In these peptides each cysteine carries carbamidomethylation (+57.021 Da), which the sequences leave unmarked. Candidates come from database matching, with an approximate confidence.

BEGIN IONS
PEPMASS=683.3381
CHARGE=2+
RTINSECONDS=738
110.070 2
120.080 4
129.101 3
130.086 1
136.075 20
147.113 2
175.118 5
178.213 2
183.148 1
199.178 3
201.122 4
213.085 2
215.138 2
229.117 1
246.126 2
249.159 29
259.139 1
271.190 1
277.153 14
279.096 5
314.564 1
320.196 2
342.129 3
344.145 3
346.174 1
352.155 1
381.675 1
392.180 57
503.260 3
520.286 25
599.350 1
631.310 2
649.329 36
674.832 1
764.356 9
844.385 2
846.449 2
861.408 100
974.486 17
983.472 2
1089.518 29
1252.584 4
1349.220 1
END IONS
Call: LYDLPDEPFTR
Certainty: 0.99
Intensity explained: 91% | Bond coverage: 8 of 10 | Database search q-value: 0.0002 | Neutral mass: 1364.662 Da
Ions assigned:
- 175.118: y1 +R
- 520.286: y4 +PFT
- 649.329: y5 +E
- 764.356: y6 +D
- 861.408: y7 +P
- 974.486: y8 +L
- 1089.518: y9 +D
- 1252.584: y10 +Y
- 277.153: b2 +LY
- 392.180: b3 +D
- 259.139: y2-NH3
- 503.260: y4-NH3
- 844.385: y7-NH3
- 249.159: a2
- 201.122: int. DL-CO
- 213.085: int. PD
- 229.117: int. DL
- 279.096: int. YD
- 342.129: int. PDE
- 346.174: int. PFT
- 120.080: immonium F
- 136.075: immonium Y

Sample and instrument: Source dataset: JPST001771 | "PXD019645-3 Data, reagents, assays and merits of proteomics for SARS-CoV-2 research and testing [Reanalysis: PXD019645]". Digested with trypsin. Acquisition was done on Orbitrap Fusion Lumos.